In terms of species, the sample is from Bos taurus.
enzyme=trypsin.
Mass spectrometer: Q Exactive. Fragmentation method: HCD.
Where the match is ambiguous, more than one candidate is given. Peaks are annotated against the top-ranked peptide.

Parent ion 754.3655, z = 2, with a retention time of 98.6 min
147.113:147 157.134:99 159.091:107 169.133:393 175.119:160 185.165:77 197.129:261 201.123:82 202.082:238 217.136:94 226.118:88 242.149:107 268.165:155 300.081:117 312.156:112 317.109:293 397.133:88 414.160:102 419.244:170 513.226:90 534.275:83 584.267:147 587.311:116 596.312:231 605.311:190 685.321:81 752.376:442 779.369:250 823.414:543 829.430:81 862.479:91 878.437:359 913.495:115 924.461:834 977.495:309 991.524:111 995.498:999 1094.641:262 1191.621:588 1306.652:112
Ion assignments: y1 +R (175.119) | y3 +ML (419.244) | y4 +D (534.275) | y5 +A (605.311) | y6 +F (752.376) | y7 +A (823.414) | y8 +T (924.461) | y9 +A (995.498) | y11 +PV (1191.621) | y11²⁺ (596.312) | y12 +D (1306.652) | b2 +SN (202.082) | b3 +D (317.109) | b4 +P (414.160) | b5 +V (513.226) | b6 +A (584.267) | b7 +T (685.321) | y9-H2O (977.495) | y11-H2O²⁺ (587.311) | b3-NH3 (300.081) | b4-NH3 (397.133) | int(PV-CO) (169.133) | int(PV) (197.129) | int(PVA) (268.165) | int(DPV) (312.156)
Call: SNDPVATAFADMLR - confident, 99%
Precursor mass error: +1.8 ppm
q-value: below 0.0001
Source protein: Tropomodulin 3 (TMOD3, A0AAA9RRS3)
Location: 239-252
Protein's organism: Bos taurus
Stretches of unproven order: S1-N2, M12-L13